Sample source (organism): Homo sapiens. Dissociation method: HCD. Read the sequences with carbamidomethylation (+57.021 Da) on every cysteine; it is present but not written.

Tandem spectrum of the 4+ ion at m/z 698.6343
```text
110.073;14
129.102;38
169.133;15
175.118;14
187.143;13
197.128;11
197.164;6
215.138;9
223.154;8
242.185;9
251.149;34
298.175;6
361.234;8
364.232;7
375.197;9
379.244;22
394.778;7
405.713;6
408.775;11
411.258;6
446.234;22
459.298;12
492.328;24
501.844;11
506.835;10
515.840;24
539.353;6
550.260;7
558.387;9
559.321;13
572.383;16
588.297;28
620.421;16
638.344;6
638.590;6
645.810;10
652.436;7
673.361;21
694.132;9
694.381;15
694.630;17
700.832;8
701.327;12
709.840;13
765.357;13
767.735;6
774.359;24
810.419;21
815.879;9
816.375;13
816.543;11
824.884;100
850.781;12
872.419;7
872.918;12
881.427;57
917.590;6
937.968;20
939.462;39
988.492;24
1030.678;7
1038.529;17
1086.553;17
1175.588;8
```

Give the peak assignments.
mz,ion
110.073,imm H
169.133,int. PV-CO
175.118,y1
187.143,int. TL-CO
197.128,int. PV
215.138,int. TL
223.154,int. IH-CO
242.185,b2
251.149,int. IH
298.175,int. PVT
361.234,b3-H2O
364.232,int. IHL
375.197,y3
379.244,b3
405.713,y7++
408.775,b7++
411.258,int. PVTL
446.234,y4
459.298,b8++
492.328,b4
506.835,b9-H2O++
515.840,b9++
550.260,y14+++
559.321,y5
572.383,b10++
588.297,y10++
620.421,b5
645.810,y11++
673.361,y6
694.132,precursor-H2O++++
694.381,precursor-NH3++++
694.630,precursor-NH3++++ isotope
700.832,y12-H2O++
701.327,y12-NH3++
709.840,y12++
765.357,y13-H2O++
774.359,y13++
810.419,y7
815.879,y14-H2O++
816.375,y14-NH3++
816.543,b7
824.884,y14++
850.781,y22+++
872.419,y15-H2O++
872.918,y15-NH3++
881.427,y15++
917.590,b8
937.968,y16++
939.462,y8
988.492,y17++
1030.678,b9
1038.529,y9
1086.553,y19++
1175.588,y10

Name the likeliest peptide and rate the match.
1) KIHLKPVTLLTEQDHVEHNLAAER: 99%

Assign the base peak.
The ion observed at m/z 824.884 is y14++. It represents the last 14 residues (TEQDHVEHNLAAER), charge 2+.